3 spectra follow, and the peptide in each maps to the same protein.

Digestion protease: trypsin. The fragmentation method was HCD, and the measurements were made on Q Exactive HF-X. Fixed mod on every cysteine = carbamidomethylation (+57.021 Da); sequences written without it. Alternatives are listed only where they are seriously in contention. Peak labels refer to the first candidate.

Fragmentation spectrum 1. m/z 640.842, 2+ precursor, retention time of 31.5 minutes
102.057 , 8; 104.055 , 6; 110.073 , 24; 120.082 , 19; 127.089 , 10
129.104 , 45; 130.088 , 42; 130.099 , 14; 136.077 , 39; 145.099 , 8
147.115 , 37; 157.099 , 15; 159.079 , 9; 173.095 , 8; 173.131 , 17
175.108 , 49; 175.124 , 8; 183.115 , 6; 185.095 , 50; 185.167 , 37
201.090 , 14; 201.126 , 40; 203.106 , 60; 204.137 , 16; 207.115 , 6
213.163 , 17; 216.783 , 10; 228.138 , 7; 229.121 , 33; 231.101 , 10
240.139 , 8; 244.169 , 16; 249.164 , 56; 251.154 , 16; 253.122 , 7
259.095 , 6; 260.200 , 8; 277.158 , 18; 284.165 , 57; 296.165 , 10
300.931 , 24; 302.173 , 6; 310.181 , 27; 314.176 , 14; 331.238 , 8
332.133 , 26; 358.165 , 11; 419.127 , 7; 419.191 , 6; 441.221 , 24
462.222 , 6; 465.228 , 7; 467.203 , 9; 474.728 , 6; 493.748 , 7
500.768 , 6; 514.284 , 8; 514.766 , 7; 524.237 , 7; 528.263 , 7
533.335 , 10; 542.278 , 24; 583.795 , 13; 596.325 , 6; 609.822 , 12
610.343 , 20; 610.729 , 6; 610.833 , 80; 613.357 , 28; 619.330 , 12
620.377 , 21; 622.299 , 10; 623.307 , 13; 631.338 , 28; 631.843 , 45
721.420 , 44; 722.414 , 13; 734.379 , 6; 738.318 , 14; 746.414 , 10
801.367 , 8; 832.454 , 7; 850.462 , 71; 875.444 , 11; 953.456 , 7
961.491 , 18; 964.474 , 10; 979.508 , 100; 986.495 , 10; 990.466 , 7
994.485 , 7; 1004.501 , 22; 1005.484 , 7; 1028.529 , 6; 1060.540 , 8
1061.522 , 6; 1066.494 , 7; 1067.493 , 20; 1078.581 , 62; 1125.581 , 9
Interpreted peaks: 147.115 is y_1 +K, 260.200 is y_2 +I, 331.238 is y_3 +A, 533.335 is y_5 +TT, 620.377 is y_6 +S, 721.420 is y_7 +T, 850.462 is y_8 +E, 979.508 is y_9 +E, 1078.581 is y_10 +V, 203.106 is b_2 +TT, 302.173 is b_3 +V, 129.104 is y_1-18, 130.088 is y_1-17, 832.454 is y_8-18, 961.491 is y_9-18, 185.095 is b_2-18, 284.165 is b_3-18, 175.108 is a_2, 631.843 is precursor-18^2, 358.165 is internal VEE, 102.057 is immonium E
ID: TTVEETSTTAIK [99%]

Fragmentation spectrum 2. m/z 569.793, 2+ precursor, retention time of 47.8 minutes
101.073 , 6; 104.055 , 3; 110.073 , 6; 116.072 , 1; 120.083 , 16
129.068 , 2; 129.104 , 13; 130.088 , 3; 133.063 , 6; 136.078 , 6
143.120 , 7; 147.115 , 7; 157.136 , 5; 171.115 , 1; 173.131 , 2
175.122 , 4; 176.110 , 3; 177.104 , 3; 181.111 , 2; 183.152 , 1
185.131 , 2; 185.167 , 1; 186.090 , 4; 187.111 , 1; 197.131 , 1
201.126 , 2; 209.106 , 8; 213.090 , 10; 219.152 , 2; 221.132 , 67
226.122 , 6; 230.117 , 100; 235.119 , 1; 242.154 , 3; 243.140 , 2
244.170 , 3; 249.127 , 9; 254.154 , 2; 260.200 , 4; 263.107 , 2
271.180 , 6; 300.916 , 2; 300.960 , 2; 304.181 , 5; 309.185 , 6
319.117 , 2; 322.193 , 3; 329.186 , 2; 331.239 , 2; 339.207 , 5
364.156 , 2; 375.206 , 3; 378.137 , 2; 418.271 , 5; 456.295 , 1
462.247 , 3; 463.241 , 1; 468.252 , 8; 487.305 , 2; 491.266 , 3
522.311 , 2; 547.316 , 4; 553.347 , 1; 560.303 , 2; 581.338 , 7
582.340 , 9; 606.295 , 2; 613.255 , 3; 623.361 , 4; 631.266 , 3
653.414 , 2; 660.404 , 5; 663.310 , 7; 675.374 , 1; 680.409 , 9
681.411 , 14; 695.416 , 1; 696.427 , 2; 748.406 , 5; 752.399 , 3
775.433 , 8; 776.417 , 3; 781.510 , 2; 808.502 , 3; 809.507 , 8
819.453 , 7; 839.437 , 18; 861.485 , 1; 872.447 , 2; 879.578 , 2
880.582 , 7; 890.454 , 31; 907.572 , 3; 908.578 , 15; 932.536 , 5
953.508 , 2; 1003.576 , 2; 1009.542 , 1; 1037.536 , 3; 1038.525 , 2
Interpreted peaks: 147.115 is y_1 +K, 260.200 is y_2 +I, 331.239 is y_3 +A, 418.271 is y_4 +S, 547.316 is y_5 +E, 660.404 is y_6 +L, 775.433 is y_7 +D, 890.454 is y_8 +D, 1037.536 is y_9 +F, 249.127 is b_2 +TF, 364.156 is b_3 +D, 129.104 is y_1-18, 130.088 is y_1-17, 322.193 is y_6-17^2, 872.447 is y_8-18, 221.132 is a_2, 378.137 is internal FDD, 120.083 is immonium F
ID: TFDDLESAIK [99%]

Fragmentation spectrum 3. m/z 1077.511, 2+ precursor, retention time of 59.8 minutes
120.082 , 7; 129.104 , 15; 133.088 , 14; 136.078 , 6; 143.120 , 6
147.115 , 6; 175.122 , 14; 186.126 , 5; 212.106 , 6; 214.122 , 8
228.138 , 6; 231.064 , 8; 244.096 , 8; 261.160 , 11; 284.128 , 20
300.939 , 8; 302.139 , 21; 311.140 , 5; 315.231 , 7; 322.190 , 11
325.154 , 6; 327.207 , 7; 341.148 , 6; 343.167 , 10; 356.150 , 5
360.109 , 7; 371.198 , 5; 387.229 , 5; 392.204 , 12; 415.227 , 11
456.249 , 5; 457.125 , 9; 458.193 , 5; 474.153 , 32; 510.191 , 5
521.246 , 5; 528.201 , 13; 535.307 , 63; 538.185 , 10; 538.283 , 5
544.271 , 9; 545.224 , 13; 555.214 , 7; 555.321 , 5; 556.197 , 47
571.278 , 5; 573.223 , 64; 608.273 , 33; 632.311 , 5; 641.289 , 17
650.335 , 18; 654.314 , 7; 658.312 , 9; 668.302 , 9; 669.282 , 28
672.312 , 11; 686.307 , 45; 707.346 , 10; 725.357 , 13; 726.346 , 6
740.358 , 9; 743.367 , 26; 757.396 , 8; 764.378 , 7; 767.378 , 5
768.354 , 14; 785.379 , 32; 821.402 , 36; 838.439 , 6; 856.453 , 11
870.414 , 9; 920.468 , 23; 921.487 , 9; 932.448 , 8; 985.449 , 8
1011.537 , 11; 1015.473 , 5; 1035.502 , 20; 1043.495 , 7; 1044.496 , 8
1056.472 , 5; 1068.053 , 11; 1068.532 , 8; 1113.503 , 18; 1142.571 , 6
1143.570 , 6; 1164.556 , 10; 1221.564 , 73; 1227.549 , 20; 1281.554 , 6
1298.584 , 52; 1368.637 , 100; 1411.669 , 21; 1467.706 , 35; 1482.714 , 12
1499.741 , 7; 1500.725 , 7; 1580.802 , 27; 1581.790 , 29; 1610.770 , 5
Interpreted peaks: 147.115 is y_1 +K, 261.160 is y_2 +N, 392.204 is y_3 +M, 521.246 is y_4 +E, 608.273 is y_5 +S, 707.346 is y_6 +V, 870.414 is y_7 +Y, 985.449 is y_8 +D, 1056.472 is y_9 +A, 1113.503 is y_10 +G, 1227.549 is y_11 +N, 1298.584 is y_12 +A, 1411.669 is y_13 +I, 1482.714 is y_14 +A, 1610.770 is y_15 +Q, 302.139 is b_3 +ATE, 415.227 is b_4 +I, 544.271 is b_5 +E, 743.367 is b_7 +QA, 856.453 is b_8 +I, 129.104 is y_1-18, 1281.554 is y_12-17, 641.289 is y_12-17^2, 284.128 is b_3-18, 654.314 is b_6-18, 725.357 is b_7-18, 726.346 is b_7-17, 838.439 is b_8-18, 387.229 is a_4, 244.096 is internal GAD, 371.198 is internal IEQ, 136.078 is immonium Y
ID: ATEIEQAIANGADYVSEMNK [90%]

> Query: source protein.
DUF2479 domain-containing protein (CNY62_01450, A0A1D2KT36, Brochothrix thermosphacta).

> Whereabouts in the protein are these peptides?
TFDDLESAIK (139-148), ATEIEQAIANGADYVSEMNK (151-170), TTVEETSTTAIK (221-232).

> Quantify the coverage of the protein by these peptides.
In residues: 42 of 565, or 7%.